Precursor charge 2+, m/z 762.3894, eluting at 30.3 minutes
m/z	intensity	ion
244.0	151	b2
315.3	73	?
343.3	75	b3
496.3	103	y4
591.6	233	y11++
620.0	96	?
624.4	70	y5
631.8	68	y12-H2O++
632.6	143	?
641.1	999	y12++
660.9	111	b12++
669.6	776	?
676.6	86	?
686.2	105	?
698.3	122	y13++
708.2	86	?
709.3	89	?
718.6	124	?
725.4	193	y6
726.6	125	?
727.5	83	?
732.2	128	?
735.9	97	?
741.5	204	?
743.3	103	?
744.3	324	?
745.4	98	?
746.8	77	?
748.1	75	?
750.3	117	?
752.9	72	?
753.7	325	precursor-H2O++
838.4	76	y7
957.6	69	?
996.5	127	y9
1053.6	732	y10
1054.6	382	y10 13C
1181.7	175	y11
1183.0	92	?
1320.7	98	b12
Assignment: (cam)-ADVKGGTLTQYEGK
Certainty: 0.60
Next best: AD(cam)VKGGTLTQYEGK, probability 0.10; something unlisted, probability 0.30
Observed mass: 1522.764 Da

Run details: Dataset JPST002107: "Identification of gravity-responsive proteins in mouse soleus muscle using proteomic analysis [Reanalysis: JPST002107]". Sample: Mus musculus. The digesting enzyme was trypsin. How were the spectra acquired? On LTQ Orbitrap Elite, using CID. Expect fragment mass errors of up to 0.5 m/z.